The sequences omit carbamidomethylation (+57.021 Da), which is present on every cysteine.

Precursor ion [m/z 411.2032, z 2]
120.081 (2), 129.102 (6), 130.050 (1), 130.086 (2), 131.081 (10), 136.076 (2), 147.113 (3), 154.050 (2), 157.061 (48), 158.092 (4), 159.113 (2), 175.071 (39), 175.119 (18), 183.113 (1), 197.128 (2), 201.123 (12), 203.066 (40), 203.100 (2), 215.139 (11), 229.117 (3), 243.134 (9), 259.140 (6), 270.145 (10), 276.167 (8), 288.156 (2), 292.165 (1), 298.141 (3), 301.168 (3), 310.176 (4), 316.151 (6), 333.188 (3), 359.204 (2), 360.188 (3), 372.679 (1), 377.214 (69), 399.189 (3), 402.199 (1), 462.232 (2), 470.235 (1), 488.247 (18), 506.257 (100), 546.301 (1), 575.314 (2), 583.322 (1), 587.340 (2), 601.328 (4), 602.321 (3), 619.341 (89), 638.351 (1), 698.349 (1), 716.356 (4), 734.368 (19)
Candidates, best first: {"SDLETTR": 0.99}
Modified residues: none
Calculated monoisotopic mass: 820.3927 Da
Error: -1.0 ppm
Backbone bonds with an ion: 6 of 6
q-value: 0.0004
Protein: B30.2/SPRY domain-containing protein (si:ch211-14a17.10, A0A8P4GA14)
Taxon: Dicentrarchus labrax
Stretches of unproven order: none
What each peak is: 158.092 = y1-NH3 | 175.071 = a2 | 175.119 = y1 | 201.123 = int(DL-CO) | 203.066 = b2 | 215.139 = int(LE-CO) | 229.117 = int(DL) | 243.134 = int(LE) | 259.140 = y2-NH3 | 276.167 = y2 | 288.156 = a3 | 298.141 = b3-H2O | 301.168 = y5-H2O 2+ | 310.176 = y5 2+ | 316.151 = b3 | 359.204 = y3-H2O | 360.188 = y3-NH3 | 377.214 = y3 | 402.199 = prec-H2O 2+ | 488.247 = y4-H2O | 506.257 = y4 | 601.328 = y5-H2O | 619.341 = y5 | 716.356 = y6-H2O | 734.368 = y6

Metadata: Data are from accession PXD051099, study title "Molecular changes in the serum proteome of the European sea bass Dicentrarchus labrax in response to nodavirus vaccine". Sample: Dicentrarchus labrax. Protein digestion was performed with trypsin. Acquisition instrument: Orbitrap Exploris 480.